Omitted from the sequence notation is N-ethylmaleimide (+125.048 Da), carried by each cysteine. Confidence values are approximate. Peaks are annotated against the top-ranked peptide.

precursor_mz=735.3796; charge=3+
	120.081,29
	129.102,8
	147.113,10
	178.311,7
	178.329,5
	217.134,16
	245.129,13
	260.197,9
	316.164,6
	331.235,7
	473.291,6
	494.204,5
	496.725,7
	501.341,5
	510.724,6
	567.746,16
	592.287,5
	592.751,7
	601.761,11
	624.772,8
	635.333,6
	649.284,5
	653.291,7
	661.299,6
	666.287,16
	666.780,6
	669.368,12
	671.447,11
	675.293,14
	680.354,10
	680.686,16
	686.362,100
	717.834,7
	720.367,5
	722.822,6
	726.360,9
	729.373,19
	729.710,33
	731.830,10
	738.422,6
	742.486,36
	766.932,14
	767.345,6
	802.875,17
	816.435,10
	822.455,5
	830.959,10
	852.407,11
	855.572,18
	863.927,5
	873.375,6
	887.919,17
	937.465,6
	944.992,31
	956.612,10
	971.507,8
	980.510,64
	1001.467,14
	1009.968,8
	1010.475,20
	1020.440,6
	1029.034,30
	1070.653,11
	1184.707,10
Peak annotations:
686.362	y20+++
980.510	y19++
742.486	y8
729.710	precursor-NH3+++
944.992	y18++
1029.034	y20++
120.081	immonium F
729.373	precursor-H2O+++
855.572	y9
802.875	b15++
887.919	b17++
567.746	b10++
217.134	a2
666.287	b12-H2O++
675.293	b12++
766.932	y16++
245.129	b2
1070.653	y11
671.447	y7
852.407	b16++
147.113	y1
1184.707	y12
830.959	y17++
956.612	y10
731.830	b13++
260.197	y2
971.507	y19-H2O++
624.772	b11++
129.102	y1-H2O
331.235	y3
1020.440	b9
510.724	b9++
937.465	b18++
316.164	b3
722.822	b13-H2O++
738.422	y15++
666.780	b12-NH3++
767.345	b14++
501.341	y5
822.455	y17-NH3++
Hits:
#1 FPACQGGPHNNTIAAVAVALK - 0.99
Precursor mass error: -1.7 ppm | Share of listed intensity explained: 77% | Bonds covered: 18 of 20 | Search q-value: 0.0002 | Termini: one end was not made by the enzyme | Residues the ladder does not order: G7-H9

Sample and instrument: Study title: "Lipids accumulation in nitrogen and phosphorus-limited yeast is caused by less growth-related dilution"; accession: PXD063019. Organisms in this study: Yarrowia lipolytica and Rhodotorula toruloides. Digestion enzyme: trypsin. Dissociation method: HCD.